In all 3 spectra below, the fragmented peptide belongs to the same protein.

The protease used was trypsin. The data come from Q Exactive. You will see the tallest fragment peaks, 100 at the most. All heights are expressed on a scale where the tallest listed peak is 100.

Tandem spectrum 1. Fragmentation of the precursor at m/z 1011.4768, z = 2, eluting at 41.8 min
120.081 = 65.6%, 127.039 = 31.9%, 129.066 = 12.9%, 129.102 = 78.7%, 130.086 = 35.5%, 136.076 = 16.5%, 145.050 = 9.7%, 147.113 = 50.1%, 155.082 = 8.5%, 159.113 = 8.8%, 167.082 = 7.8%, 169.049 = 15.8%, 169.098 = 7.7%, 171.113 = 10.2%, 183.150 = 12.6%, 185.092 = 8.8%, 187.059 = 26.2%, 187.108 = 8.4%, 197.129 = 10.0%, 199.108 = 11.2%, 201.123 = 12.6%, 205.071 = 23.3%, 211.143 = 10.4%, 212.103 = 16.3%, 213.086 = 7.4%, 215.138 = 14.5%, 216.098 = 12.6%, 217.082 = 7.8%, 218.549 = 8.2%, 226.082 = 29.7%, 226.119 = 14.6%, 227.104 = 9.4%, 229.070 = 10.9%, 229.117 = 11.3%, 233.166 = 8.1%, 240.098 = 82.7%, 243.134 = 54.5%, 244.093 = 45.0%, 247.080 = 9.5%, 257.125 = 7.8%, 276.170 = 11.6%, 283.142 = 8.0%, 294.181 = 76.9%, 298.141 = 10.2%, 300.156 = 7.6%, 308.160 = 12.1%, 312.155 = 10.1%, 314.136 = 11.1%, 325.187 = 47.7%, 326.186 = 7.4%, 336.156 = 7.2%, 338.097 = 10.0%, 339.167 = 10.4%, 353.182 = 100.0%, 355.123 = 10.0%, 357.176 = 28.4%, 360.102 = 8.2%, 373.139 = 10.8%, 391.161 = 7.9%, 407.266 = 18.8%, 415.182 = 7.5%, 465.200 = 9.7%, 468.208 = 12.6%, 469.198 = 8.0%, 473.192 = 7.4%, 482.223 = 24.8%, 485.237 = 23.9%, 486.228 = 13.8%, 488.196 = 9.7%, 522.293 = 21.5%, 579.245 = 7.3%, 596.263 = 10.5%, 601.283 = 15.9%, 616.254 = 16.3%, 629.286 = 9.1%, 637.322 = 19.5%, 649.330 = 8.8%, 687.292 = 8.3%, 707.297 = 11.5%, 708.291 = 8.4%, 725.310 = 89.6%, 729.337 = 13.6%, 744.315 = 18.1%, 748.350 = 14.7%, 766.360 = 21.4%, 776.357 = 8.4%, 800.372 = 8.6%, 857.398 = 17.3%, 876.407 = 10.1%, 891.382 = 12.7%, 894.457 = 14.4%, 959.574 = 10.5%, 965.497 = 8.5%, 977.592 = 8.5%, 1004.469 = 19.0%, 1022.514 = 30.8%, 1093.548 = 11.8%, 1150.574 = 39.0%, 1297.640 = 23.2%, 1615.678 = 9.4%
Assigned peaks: 120.08 (Imm-F), 129.07 (internal GA), 129.10 (y1-18), 130.09 (y1-17), 147.11 (y1), 201.12 (internal DI-28), 212.10 (a2), 215.14 (internal LE-28), 216.10 (internal EN-28), 226.08 (internal EN-18), 229.12 (internal DI), 240.10 (b2), 243.13 (internal LE), 244.09 (internal EN), 257.13 (internal GAGA), 276.17 (y2-18), 294.18 (y2), 325.19 (a3), 336.16 (b3-17), 339.17 (internal LEN-18), 353.18 (b3), 357.18 (internal LEN), 360.10 (internal EDD), 391.16 (internal NEF), 407.27 (y3), 465.20 (b4-17), 482.22 (b4), 485.24 (internal QLEN), 488.20 (internal KEDD), 522.29 (y4), 579.25 (b5-17), 596.26 (b5), 637.32 (y5), 649.33 (y12(2+)), 707.30 (b6-18), 708.29 (b6-17), 725.31 (b6), 748.35 (y6-18), 766.36 (y6), 894.46 (y7), 965.50 (y8), 1022.51 (y9), 1093.55 (y10), 1150.57 (y11), 1297.64 (y12), 1615.68 (b15)
Interpretation: (pyro)-QQLENEFGAGAKEDDIFK - high

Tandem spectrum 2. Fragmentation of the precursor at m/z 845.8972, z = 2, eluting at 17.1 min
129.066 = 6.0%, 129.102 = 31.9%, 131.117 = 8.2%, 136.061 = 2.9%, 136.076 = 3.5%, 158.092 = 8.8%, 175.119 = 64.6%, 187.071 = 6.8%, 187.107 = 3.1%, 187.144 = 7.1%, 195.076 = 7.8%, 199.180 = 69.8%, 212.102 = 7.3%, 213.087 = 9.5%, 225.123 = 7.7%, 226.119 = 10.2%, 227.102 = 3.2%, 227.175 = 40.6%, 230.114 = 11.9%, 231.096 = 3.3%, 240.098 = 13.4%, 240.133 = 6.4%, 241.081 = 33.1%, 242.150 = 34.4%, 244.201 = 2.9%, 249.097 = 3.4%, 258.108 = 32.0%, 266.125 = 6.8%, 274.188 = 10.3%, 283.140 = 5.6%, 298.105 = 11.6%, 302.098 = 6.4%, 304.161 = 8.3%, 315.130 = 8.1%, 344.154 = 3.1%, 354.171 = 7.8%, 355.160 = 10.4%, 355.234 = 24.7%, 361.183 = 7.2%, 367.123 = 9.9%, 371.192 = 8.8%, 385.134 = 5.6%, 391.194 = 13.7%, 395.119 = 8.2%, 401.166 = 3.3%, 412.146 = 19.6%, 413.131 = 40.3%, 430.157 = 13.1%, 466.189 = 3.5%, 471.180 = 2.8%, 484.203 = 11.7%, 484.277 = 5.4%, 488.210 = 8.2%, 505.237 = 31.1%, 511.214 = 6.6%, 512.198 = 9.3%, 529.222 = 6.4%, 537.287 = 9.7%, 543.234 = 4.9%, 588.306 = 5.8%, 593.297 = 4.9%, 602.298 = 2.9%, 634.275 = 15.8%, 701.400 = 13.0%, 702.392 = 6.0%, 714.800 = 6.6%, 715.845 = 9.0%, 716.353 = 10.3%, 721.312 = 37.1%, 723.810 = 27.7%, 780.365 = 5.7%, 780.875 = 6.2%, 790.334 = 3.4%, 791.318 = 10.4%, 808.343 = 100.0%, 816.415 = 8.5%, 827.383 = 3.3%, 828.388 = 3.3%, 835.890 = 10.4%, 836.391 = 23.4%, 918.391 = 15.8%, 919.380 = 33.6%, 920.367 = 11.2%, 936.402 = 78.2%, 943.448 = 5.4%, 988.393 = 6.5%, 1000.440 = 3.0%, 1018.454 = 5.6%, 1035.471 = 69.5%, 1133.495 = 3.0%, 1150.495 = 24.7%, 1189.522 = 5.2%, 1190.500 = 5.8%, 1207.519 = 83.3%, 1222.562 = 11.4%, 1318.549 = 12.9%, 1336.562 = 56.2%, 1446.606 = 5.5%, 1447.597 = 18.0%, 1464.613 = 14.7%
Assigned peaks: 158.09 (y1-17), 175.12 (y1), 187.07 (internal EG), 199.18 (a2), 227.18 (b2), 230.11 (internal QE-28), 240.10 (internal QE-18), 242.15 (internal LQ), 258.11 (internal QE), 302.10 (internal EGD), 304.16 (y2), 315.13 (internal QEG), 355.23 (b3), 371.19 (internal LQE), 391.19 (y3), 401.17 (internal EGDV), 430.16 (internal QEGD), 484.28 (b4), 488.21 (y4-17), 505.24 (y4), 634.28 (y5), 721.31 (y6), 723.81 (y13-18(2+)), 790.33 (y7-18), 791.32 (y7-17), 808.34 (y7), 918.39 (y8-18), 919.38 (y8-17), 936.40 (y8), 1035.47 (y9), 1150.50 (y10), 1190.50 (y11-17), 1207.52 (y11), 1318.55 (y12-18), 1336.56 (y12), 1446.61 (y13-18), 1447.60 (y13-17), 1464.61 (y13)
Interpretation: ILQEGDVQSSENSER - high

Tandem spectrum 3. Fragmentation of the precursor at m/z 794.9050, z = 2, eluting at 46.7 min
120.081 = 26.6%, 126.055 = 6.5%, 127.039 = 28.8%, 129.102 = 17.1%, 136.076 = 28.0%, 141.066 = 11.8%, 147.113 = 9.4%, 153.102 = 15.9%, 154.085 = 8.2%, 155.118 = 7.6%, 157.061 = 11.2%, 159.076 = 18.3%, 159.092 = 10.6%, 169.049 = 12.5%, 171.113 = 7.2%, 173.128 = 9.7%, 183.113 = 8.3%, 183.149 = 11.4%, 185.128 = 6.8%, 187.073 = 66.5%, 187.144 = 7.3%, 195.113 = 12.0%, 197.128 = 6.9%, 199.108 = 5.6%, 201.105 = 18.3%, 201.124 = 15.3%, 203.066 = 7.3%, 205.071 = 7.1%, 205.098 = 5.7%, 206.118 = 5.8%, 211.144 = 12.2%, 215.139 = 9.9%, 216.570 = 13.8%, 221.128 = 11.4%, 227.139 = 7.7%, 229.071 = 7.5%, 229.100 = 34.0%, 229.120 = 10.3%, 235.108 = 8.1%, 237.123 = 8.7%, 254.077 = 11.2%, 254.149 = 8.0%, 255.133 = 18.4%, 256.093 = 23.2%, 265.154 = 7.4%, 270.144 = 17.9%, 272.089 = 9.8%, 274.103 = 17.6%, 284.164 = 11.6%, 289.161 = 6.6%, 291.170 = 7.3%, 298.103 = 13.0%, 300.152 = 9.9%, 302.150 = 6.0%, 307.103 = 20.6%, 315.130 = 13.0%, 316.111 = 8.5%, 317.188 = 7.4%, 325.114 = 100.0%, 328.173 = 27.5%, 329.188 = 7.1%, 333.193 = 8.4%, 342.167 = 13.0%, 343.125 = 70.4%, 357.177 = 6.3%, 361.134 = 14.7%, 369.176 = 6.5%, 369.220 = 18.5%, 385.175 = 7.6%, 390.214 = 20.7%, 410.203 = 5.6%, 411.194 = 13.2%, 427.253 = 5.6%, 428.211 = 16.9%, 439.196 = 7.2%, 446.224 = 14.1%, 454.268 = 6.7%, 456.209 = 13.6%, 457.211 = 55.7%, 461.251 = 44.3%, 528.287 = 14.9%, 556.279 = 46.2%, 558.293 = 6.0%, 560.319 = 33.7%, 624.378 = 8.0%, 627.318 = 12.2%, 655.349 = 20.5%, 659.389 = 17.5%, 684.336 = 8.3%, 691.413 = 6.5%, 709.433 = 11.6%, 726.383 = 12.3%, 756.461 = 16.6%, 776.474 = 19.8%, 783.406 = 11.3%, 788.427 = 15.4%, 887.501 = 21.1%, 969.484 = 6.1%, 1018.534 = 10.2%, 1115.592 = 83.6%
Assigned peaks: 129.10 (y1-18), 147.11 (y1), 159.08 (a2), 159.09 (Imm-W), 187.07 (b2), 256.09 (b3-18), 274.10 (b3), 333.19 (y2), 343.13 (b4-18), 361.13 (b4), 390.21 (y3), 427.25 (internal VEVV), 456.21 (b5-18), 457.21 (internal PMVE), 461.25 (y4), 556.28 (internal PMVEV), 558.29 (y10(2+)), 560.32 (y5), 655.35 (internal PMVEVV), 659.39 (y6), 788.43 (y7), 887.50 (y8), 1018.53 (y9), 1115.59 (y10)
Interpretation: ADSSIPMVEVVAGWK - high

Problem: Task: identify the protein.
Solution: DUF1960-domain-containing protein (AA0117_g9394, A0A177D7Q7, Alternaria alternata).

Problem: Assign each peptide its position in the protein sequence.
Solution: ADSSIPMVEVVAGWK (36-50), QQLENEFGAGAKEDDIFK (68-85), ILQEGDVQSSENSER (87-101).

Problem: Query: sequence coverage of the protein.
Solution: Together they cover 48 out of 115 residues (42%).